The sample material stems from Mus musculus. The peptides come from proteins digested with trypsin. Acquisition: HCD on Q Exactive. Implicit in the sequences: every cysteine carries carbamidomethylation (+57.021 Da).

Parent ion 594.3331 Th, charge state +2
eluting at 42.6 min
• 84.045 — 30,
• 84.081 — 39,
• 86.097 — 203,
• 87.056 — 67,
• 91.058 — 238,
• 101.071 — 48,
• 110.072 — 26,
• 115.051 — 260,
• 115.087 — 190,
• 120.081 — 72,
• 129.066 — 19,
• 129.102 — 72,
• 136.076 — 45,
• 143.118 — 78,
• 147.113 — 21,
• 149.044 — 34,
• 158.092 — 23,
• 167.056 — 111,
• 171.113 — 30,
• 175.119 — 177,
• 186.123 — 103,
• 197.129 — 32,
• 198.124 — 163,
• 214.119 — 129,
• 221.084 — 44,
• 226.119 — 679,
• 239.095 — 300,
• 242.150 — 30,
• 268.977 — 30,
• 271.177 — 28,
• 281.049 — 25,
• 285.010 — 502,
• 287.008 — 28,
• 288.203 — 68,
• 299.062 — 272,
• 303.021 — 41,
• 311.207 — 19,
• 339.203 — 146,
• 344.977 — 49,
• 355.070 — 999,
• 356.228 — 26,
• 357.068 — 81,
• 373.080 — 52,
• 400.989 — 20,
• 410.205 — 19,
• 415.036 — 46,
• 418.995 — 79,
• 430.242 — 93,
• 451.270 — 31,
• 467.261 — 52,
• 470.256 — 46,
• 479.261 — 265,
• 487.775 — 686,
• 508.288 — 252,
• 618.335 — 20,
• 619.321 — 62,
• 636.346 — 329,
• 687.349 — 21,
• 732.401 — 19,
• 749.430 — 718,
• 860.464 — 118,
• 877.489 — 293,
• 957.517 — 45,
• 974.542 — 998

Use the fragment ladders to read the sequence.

Neutral precursor mass: 1186.652 Da, from m/z 594.3331 at charge 2+.

y ladder, read from the C-terminal end, beginning with water plus a proton (19.018):
y1 175.119: +156.101 = R
y2 288.203: +113.084 = L/I
y3 451.270: +163.067 = Y
y4 508.288: +57.018 = G
y5 636.346: +128.058 = Q
y6 749.430: +113.084 = L/I
y7 877.489: +128.059 = Q
y8 974.542: +97.053 = P
Difference between MH+ and the last y ion: 213.12 = tentatively G + R, or N + V, order unknown

b ladder, read from the N-terminal end, beginning with a proton (1.007):
b(n) 115.051: +114.044 = maybe N, or G + G
b(n) 214.119: +99.068 = V

Partial sequence: [114.044 Da]VPQLQGYLR. Leu and Ile weigh the same, so both are written L.

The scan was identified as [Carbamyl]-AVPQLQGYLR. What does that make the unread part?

114.044 = [Carbamyl]-A (calculated 114.043)
Its calculated mass is 1186.646 Da, and the precursor gives 1186.652.

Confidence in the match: 0.85
Ion assignments: 84.045 is immonium Q-NH3, 86.097 is immonium L/I, 87.056 is a1, 101.071 is immonium Q, 115.051 is b1, 136.076 is immonium Y, 158.092 is y1-NH3, 175.119 is y1, 186.123 is a2, 197.129 is int. VP, 198.124 is int. PQ-CO, 214.119 is b2, 226.119 is int. PQ, 242.150 is int. QL, 271.177 is y2-NH3, 288.203 is y2, 339.203 is int. PQL, 451.270 is y3, 467.261 is int. PQLQ, 479.261 is y8-NH3++, 487.775 is y8++, 508.288 is y4, 619.321 is y5-NH3, 636.346 is y5, 687.349 is int. PQLQGY, 732.401 is y6-NH3, 749.430 is y6, 860.464 is y7-NH3, 877.489 is y7, 957.517 is y8-NH3, 974.542 is y8